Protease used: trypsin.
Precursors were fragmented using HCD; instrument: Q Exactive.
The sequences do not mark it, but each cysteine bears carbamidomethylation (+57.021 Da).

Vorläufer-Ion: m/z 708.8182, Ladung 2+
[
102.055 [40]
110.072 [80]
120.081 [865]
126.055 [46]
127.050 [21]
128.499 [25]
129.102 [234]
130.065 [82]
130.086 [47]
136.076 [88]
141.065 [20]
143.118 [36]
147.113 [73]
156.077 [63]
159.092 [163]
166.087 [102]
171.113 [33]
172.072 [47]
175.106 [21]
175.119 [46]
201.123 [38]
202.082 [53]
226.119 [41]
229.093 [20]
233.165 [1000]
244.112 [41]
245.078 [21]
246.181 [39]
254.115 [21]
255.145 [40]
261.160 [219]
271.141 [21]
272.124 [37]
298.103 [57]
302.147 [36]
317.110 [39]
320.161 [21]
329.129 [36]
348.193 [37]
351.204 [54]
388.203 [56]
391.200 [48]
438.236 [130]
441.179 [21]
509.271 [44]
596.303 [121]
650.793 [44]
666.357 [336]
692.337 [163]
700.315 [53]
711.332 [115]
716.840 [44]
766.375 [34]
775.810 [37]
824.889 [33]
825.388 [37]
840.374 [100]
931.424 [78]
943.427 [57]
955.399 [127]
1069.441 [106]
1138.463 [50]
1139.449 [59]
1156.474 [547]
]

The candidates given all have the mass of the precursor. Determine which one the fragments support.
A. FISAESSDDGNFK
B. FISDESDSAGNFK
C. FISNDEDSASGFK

Answer: C
b and y ions matched in the spectrum: 5 for A, 6 for B and 12 for C.

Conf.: high
Explained peaks: imm. E (102.055) | imm. F (120.081) | y1-H2O (129.102) | y1-NH3 (130.086) | y1 (147.113) | internal IS (201.123) | internal SN (202.082) | a2 (233.165) | internal DE (245.078) | b2 (261.160) | internal SND (317.110) | b3 (348.193) | y3 (351.204) | y4 (438.236) | y5 (509.271) | y6 (596.303) | y7 (711.332) | y8 (840.374) | y9 (955.399) | y10 (1069.441) | y11-H2O (1138.463) | y11-NH3 (1139.449) | y11 (1156.474)